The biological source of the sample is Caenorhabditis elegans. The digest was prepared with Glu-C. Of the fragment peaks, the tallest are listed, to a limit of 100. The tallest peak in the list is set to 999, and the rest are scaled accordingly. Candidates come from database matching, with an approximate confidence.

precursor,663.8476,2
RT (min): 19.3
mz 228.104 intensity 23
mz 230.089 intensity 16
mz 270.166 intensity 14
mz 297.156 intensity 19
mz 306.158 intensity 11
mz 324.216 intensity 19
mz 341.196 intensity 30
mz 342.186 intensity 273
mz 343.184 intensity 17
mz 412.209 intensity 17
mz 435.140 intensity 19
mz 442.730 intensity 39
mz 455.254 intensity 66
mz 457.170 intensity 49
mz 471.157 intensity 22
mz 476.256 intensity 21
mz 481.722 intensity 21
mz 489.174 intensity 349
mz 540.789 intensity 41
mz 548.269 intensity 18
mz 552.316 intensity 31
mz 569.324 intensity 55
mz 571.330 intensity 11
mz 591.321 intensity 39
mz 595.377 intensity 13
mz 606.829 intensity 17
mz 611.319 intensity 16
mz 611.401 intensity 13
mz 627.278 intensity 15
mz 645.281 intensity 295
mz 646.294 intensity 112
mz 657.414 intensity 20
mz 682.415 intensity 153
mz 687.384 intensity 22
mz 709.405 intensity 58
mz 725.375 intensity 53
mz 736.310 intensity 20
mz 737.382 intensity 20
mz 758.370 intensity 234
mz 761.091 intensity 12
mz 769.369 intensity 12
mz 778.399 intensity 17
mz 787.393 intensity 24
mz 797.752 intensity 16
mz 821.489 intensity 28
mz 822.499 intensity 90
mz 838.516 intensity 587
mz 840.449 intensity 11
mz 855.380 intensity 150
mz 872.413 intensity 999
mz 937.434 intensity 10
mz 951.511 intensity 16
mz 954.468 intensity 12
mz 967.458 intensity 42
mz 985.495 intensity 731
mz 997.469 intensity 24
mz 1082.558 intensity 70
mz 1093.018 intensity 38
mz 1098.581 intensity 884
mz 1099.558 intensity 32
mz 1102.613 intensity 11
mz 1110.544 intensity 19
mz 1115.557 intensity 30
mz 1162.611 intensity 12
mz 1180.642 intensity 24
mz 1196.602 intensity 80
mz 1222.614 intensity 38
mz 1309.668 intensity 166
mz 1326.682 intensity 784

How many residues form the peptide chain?
Number of residues: 11.

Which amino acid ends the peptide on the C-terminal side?
E, that is, glutamate.

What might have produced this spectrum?
DILLNLRPDEE 99%

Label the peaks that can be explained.
872.413 (y7+), 1098.581 (y9+), 985.495 (y8+), 838.516 (b7+), 645.281 (y5+), 758.370 (y6+), 682.415 (b6+), 855.380 (y7-NH3+), 540.789 (y9-H2O++), 821.489 (b7-NH3+), 627.278 (y5-H2O+), 1162.611 (b10-NH3+)

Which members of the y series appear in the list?
y5, y6, y7, y8 and y9.

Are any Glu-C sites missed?
1 in total, after E10.

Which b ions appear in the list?
b6 and b7.